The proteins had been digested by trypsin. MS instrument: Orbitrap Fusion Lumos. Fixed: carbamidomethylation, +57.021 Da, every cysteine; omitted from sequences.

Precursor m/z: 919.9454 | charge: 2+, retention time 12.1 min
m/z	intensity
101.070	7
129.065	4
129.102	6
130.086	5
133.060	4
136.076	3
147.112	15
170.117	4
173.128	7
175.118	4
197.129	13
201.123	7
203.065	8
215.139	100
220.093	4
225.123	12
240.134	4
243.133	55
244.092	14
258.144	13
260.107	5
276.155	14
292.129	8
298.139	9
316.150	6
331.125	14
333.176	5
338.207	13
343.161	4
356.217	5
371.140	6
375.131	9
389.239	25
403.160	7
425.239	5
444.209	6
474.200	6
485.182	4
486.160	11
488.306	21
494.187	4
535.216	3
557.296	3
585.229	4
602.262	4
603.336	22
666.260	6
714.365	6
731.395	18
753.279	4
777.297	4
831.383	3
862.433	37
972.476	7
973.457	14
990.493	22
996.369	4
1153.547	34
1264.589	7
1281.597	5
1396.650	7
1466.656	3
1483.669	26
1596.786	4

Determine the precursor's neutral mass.
1837.876 Da, the result of (m/z minus 1.00728) times 2.

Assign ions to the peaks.
147.11 y1 +K; 276.16 y2 +E; 389.24 y3 +L; 488.31 y4 +V; 603.34 y5 +D; 731.40 y6 +Q; 862.43 y7 +M; 990.49 y8 +Q; 1153.55 y9 +Y; 1281.60 y10 +Q; 1396.65 y11 +D; 1483.67 y12 +S; 243.13 b2 +EI; 356.22 b3 +L; 129.10 y1-H2O; 130.09 y1-NH3; 258.14 y2-H2O; 714.37 y6-NH3; 972.48 y8-H2O; 973.46 y8-NH3; 1264.59 y10-NH3; 1466.66 y12-NH3; 225.12 b2-H2O; 338.21 b3-H2O; 425.24 b4-H2O; 831.38 b7-H2O; 215.14 a2; 173.13 LS-CO internal; 201.12 LS internal; 203.07 SD internal; 244.09 DQ internal; 260.11 QM internal; 292.13 QY internal; 298.14 LSD-H2O internal; 316.15 LSD internal; 331.13 SDQ internal; 343.16 QDV internal; 375.13 MQD internal; 444.21 LSDQ internal; 474.20 MQDV internal; 494.19 SDQY internal; 535.22 DQYQ internal; 101.07 imm. Q; 136.08 imm. Y

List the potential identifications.
EILSDQYQMQDVLEK
Probability correct: 0.99